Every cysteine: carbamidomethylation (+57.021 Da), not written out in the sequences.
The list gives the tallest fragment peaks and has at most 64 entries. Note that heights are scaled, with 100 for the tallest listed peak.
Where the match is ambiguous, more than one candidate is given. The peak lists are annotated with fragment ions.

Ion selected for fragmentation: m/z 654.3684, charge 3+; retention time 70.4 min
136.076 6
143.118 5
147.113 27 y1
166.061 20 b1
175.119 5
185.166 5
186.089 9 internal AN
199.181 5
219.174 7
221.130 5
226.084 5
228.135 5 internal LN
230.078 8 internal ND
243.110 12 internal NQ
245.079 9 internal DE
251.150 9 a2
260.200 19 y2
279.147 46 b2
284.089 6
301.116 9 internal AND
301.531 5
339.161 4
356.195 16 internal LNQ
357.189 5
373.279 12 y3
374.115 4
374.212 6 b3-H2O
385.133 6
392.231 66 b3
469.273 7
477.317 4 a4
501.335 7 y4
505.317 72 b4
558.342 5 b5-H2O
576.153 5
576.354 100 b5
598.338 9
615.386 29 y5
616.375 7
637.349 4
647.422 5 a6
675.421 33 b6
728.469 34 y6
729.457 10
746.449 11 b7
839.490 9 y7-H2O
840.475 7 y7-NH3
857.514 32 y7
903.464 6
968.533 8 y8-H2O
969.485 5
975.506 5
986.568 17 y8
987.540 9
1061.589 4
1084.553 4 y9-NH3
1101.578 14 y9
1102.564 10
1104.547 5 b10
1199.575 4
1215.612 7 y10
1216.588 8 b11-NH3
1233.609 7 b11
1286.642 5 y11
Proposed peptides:
  [+27.9949]-HILLAVANDEELNQLLK, probability 90%
Chemical formula: C87H145N23O28; Theoretical neutral mass: 1960.0629 Da; Neutral mass: 1960.083 Da; Residues whose order the peaks leave open: none

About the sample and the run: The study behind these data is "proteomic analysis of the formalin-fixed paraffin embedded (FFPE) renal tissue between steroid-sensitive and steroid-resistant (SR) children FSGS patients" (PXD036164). This sample is of Homo sapiens origin. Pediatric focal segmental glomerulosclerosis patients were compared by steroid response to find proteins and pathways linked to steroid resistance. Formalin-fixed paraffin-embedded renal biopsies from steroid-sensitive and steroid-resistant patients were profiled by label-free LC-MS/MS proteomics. Proteins were cut into peptides with trypsin. Instrument and fragmentation method: Q Exactive HF, HCD.